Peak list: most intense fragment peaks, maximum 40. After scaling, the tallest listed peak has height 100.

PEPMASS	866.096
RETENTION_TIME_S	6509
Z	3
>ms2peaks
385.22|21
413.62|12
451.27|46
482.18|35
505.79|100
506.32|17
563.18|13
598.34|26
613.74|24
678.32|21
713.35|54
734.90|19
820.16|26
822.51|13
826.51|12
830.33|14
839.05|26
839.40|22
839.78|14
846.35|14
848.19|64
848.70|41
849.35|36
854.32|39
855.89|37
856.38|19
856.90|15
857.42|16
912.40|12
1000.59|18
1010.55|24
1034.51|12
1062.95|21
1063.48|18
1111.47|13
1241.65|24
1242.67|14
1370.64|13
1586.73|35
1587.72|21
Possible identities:
1. EDLNGPFLNQLETDPSLDM(ox)K(tmtpro): 0.99
Mods: oxidation on M19 and a TMTpro tag on K20 | Backbone bonds with an ion: 12 of 19 | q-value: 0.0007 | Protein match: Serine/arginine repetitive matrix protein 2 (SRRM2, Q9UQ35) | Residues: 1353-1372
Assigned peaks:
451.27	y1
598.34	y2
713.35	y3
826.51	y4
1010.55	y6
505.79	y6²⁺
613.74	y8²⁺
678.32	y9²⁺
734.90	y10²⁺
855.89	y12²⁺
912.40	y13²⁺
1034.51	y15²⁺
1062.95	y16²⁺
1241.65	b11
1370.64	b12
1586.73	b14
1242.67	b11 13C
1587.72	b14 13C

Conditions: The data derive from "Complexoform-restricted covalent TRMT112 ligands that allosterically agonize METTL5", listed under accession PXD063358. The sample originates from Homo sapiens. Chemical proteomic (activity-based protein profiling) study of bicyclopyrrolidine acrylamide stereoprobes to find proteins they engage stereoselectively in human cancer cells, leading to a TRMT112 ligand that acts only in the METTL5 complex. These runs are fractions of one TMT multiplex from protein-directed ABPP in Ramos cells pretreated with non-alkyne competitors or DMSO and then with stereomatched alkyne probes. Sample conditions: strain: Ramos; material: cells; extract: streptavidin enrichment of probe-labelled proteins (protein-directed ABPP); method: TMT multiplex, MS3, Orbitrap; multiplexed conditions: DMSO or competitors FWG-1A, FWG-1B, FWG-2A, FWG-2B (50 µM, 3 h) followed by alkyne probes FWG-3A, FWG-3B, FWG-4A, FWG-4B (10 µM, 1 h); fraction: 04. Digestion: trypsin. The fragments were produced by CID. Expect fragment mass errors of up to 0.5 m/z.